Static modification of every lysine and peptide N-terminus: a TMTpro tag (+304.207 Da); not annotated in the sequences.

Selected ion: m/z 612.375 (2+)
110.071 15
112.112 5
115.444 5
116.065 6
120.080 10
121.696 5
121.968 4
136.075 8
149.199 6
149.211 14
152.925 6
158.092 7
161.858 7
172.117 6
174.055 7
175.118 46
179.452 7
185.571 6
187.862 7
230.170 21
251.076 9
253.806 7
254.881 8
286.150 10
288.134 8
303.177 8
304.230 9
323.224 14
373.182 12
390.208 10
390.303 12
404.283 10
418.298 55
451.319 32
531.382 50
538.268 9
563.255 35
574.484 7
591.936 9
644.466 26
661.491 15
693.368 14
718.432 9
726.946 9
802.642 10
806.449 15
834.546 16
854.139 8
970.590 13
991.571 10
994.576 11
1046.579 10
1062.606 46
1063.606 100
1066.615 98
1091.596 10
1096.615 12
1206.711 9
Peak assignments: 175.118 [y1]; 303.177 [y2]; 390.208 [y3]; 693.368 [y5]; 806.449 [y6]; 418.298 [b1]; 531.382 [b2]; 644.466 [b3]; 834.546 [b4]; 158.092 [y1-NH3]; 286.150 [y2-NH3]; 373.182 [y3-NH3]; 563.255 [y4-NH3]; 390.303 [a1]
Match: LLLW[+3.9949]SQR, probability 0.90
Formula: C50[13C]7H95N13[15N]2O14
Share of listed intensity explained: 33%
From protein: Plectin (Plec, Q9QXS1)
Position in protein: 312-318
Taxon: Mus musculus
Observed mass: 1222.735 Da
Order not fixed by the main ion series: none

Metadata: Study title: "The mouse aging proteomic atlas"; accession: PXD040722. Sample species: Mus musculus. The sample: strain: C57BL/6J; genotype: wild type; mixed in run: ages 6, 15, 24 and 30 months. Cleaved with trypsin. Note that the instrument was Orbitrap Fusion Lumos.